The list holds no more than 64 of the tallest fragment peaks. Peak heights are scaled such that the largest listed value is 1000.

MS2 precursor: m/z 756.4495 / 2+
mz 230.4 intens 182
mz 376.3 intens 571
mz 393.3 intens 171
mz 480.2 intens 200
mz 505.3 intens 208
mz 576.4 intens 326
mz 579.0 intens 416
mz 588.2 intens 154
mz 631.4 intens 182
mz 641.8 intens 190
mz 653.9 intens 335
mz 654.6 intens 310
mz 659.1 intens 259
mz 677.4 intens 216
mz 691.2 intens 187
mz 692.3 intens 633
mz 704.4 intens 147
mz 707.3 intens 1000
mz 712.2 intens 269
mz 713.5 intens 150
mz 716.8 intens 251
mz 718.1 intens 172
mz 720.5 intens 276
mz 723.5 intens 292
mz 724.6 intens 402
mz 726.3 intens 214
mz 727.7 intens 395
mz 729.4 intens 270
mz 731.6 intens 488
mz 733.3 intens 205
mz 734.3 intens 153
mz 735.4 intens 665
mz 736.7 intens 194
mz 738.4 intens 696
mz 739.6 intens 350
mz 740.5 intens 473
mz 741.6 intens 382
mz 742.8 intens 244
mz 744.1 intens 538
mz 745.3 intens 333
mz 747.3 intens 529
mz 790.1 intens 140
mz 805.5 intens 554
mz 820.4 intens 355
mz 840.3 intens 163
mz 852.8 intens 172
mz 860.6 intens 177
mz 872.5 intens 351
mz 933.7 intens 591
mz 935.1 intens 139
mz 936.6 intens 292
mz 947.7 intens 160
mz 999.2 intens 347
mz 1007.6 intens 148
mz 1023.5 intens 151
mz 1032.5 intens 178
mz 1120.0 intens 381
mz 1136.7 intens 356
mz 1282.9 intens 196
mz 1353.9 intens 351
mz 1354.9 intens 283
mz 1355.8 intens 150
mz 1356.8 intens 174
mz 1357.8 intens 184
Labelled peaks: {"y1": 376.3, "y2": 505.3, "y3": 576.4, "y4": 707.3, "y5": 820.4, "y6": 933.7, "y7": 1032.5, "b1": 393.3, "b2": 480.2, "b4": 692.3, "b5": 805.5, "b6": 936.6, "b7": 1007.6, "b8": 1136.7, "precursor-H2O^2": 747.3}
Likeliest peptide: (tmt)-YSVLIMAEK(tmt)
How sure: very high
Mods: a TMT 6/10/11-plex tag on the N-terminus and a TMT 6/10/11-plex tag on K9
Chemical formula: C64[13C]8H120N12[15N]2O18S
Theoretical neutral mass: 1510.8835 Da
Intensity explained: 31%
Backbone bonds with an ion: 8 of 8
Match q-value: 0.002
Protein match: Prostaglandin F2 receptor negative regulator (PTGFRN, Q9P2B2)
Position in protein: 583-591
Neutral mass: 1510.884 Da

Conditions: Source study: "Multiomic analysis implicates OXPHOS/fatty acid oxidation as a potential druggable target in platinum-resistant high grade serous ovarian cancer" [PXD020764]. The material is from Homo sapiens. Paired high grade serous ovarian cancer cell lines taken from three patients before and after acquiring platinum resistance were treated with carboplatin (8 and 24 hours) or vehicle, in biological triplicate, and profiled by multiomics to find pathways linked to resistance. These runs are the acetylome of the cell lines, multiplexed as six TMT-10plex groups, each with a pooled bridge channel. Sample conditions: material: cells; health: high grade serous ovarian cancer; extract: acetyl-lysine peptide enrichment (acetylome); multiplexed conditions: cell line pairs (platinum-sensitive and resistant), carboplatin 8 h, 24 h or vehicle, plus bridge channel. Enzyme: trypsin. Instrument and fragmentation method: Orbitrap Fusion, CID. The fragment scans are low resolution (about ±0.5 m/z).